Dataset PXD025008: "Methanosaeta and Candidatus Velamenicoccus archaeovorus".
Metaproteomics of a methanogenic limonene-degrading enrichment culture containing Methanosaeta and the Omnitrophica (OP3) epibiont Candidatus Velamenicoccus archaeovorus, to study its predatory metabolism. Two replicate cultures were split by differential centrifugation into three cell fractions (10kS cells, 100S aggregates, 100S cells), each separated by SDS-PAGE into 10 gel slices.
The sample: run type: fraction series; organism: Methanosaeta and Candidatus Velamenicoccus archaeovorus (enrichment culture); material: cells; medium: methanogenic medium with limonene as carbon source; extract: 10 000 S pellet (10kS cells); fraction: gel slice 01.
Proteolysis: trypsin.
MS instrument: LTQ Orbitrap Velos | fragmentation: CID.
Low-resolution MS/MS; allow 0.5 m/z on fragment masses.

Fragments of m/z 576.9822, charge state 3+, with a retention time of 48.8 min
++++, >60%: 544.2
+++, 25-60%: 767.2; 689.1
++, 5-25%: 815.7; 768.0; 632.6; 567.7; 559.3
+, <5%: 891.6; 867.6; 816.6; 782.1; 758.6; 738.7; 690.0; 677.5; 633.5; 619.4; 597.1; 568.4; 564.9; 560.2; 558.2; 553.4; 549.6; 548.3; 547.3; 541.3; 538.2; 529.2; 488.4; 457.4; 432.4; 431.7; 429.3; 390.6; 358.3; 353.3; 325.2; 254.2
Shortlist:
* VPGVLASAGDDKMSLIR, probability 0.99
Mods: none
Molecular formula: C74H129N21O24S
Error: +0.4 ppm
Backbone bonds with an ion: 9 of 16
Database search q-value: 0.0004
Observed mass: 1727.925 Da
Fragment assignments: [(488.4, "y4"), (619.4, "y5"), (597.1, "y11^2"), (632.6, "y12^2"), (689.1, "y13^2"), (738.7, "y14^2"), (767.2, "y15^2"), (815.7, "y16^2"), (544.2, "y16^3"), (867.6, "b10")]